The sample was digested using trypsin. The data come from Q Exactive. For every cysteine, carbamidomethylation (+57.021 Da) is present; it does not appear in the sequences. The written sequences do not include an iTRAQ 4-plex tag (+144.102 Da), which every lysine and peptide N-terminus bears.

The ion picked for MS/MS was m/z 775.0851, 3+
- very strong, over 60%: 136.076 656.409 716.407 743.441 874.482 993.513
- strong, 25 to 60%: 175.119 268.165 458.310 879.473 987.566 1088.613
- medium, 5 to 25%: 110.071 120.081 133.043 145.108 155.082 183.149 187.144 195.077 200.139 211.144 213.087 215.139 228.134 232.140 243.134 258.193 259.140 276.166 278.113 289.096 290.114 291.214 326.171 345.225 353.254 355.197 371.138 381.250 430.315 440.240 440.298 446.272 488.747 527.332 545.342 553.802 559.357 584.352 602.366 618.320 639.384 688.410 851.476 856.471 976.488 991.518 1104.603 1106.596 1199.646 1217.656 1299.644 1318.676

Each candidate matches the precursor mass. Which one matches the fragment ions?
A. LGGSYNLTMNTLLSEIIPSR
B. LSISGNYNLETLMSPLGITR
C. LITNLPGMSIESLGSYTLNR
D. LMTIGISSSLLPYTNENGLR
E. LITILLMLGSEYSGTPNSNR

The peptide is LSISGNYNLETLMSPLGITR (B). Matched ions (b and y): 3 for A, 19 for B, 2 for C, 3 for D and 2 for E.

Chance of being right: 0.99
Peak assignments:
175.119,y1
276.166,y2
446.272,y4
559.357,y5
656.409,y6
743.441,y7
874.482,y8
987.566,y9
1088.613,y10
1217.656,y11
258.193,b1
345.225,b2
458.310,b3
545.342,b4
602.366,b5
716.407,b6
879.473,b7
993.513,b8
1106.596,b9
259.140,y2-NH3
639.384,y6-NH3
856.471,y8-H2O
1199.646,y11-H2O
440.298,b3-H2O
527.332,b4-H2O
584.352,b5-H2O
976.488,b8-NH3
1318.676,b11-H2O
430.315,a3
688.410,a6
851.476,a7
183.149,internal PL-CO
187.144,internal TL-CO
200.139,internal NL-CO
211.144,internal PL
215.139,internal TL
228.134,internal NL
243.134,internal LE
268.165,internal PLG
278.113,internal NY
355.197,internal SPLG
381.250,internal PLGI
136.076,imm. Y
145.108,cleaved tag